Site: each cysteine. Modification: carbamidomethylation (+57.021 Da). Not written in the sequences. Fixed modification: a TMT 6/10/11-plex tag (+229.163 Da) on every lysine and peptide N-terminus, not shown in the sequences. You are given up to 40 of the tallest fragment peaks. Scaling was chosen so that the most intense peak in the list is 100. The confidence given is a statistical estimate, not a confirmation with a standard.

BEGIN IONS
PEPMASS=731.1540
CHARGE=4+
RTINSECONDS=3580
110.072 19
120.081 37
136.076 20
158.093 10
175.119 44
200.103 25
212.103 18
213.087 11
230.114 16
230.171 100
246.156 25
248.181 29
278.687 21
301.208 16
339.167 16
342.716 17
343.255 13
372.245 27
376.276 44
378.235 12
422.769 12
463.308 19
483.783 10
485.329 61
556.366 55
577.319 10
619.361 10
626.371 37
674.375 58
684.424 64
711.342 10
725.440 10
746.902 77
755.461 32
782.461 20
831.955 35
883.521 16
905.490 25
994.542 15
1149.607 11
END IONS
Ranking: {"AAIAQAQTQFGLPSTGRPDSATFK": "99%"}
Modified residues: only the fixed ones | Molecular formula: C124[13C]8H211N33[15N]2O39 | Calculated monoisotopic mass: 2920.5813 Da | Intensity explained: 64% | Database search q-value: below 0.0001 | Species: Synechococcus elongatus | Order taken from the database: T8-Q9, G11-L12, P13-R17, P18-D19, S20-A21, T22-F23
Peaks accounted for:
* 230.171 = cleaved tag
* 746.902 = y12++
* 684.424 = b5
* 485.329 = b3
* 556.366 = b4
* 376.276 = y1
* 120.081 = immonium F
* 831.955 = y14++
* 755.461 = b6
* 372.245 = b2
* 905.490 = y15++
* 200.103 = int. AQ
* 782.461 = y5
* 212.103 = int. QT-H2O
* 230.114 = int. QT
* 883.521 = b7
* 301.208 = b1
* 994.542 = y7
* 1149.607 = b21++
* 213.087 = int. PD

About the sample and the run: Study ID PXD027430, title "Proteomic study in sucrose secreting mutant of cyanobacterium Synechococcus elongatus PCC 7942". Organism(s): Synechococcus elongatus PCC 7942 = FACHB-805. Proteomic analysis of a Synechococcus elongatus PCC 7942 strain engineered for inducible sucrose secretion, to see how sucrose export changes the proteome. Samples were TMT-labelled and pooled, so the single run holds several conditions mixed together. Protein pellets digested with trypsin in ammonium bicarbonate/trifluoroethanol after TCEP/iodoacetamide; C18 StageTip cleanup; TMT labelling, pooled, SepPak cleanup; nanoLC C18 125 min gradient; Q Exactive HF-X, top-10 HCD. Conditions of this sample: strain: PCC 7942. Digested with trypsin.